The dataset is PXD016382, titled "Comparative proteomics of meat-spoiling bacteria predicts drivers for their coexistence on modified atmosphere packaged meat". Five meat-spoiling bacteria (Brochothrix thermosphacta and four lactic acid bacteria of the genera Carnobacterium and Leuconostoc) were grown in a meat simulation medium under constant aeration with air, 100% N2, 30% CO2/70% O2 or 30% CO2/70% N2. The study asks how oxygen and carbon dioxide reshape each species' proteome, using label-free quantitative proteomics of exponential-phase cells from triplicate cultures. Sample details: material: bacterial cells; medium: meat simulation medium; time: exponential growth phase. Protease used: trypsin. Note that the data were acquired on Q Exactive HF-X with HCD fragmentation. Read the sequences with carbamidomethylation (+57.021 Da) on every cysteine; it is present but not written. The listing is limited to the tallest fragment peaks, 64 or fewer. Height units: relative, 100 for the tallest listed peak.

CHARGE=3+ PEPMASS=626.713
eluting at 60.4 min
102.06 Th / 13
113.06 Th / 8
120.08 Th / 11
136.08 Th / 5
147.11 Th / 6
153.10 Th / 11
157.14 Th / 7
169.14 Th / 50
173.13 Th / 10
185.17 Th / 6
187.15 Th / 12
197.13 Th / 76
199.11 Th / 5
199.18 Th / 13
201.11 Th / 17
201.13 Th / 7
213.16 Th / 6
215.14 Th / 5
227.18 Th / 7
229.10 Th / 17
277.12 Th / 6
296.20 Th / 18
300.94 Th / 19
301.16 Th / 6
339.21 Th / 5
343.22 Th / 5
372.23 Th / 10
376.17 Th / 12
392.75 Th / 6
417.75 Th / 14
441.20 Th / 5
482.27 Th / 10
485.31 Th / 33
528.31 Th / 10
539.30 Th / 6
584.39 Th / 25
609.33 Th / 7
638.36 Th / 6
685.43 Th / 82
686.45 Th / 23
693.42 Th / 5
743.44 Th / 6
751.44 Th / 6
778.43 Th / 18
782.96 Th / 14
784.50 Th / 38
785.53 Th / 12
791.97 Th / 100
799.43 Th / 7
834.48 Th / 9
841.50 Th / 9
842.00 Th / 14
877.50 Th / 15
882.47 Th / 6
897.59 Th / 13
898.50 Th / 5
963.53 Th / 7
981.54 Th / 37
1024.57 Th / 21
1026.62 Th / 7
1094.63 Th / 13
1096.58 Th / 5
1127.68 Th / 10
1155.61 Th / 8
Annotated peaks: 147.11 = y1 +K; 372.23 = y3 +D[Dehydrated]K; 485.31 = y4 +L; 584.39 = y5 +V; 685.43 = y6 +T; 343.22 = y6^2+; 784.50 = y7 +V; 392.75 = y7^2+; 897.59 = y8 +L; 1127.68 = y10 +TE; 743.44 = y14^2+; 791.97 = y15^2+ +P; 528.31 = y15^3+; 841.50 = y16^2+ +V; 197.13 = b2 +VP; 296.20 = b3 +V; 638.36 = b7; 751.44 = b8 +L; 981.54 = b10 +TE; 1094.63 = b11 +L; 782.96 = y15-H2O^2+; 834.48 = b9-H2O; 963.53 = b10-H2O; 169.14 = a2; 173.13 = int. SL-CO; 185.17 = int. LV-CO; 187.15 = int. LT-CO; 199.11 = int. PT; 201.13 = int. SL; 213.16 = int. LV; 215.14 = int. LT; 339.21 = int. LD[Dehydrated]K; 102.06 = E immonium; 842.00 = y16^2+ iso1
Candidates, best first:
  VPVPTGSLTELVTVLD[Dehydrated]KK | 0.80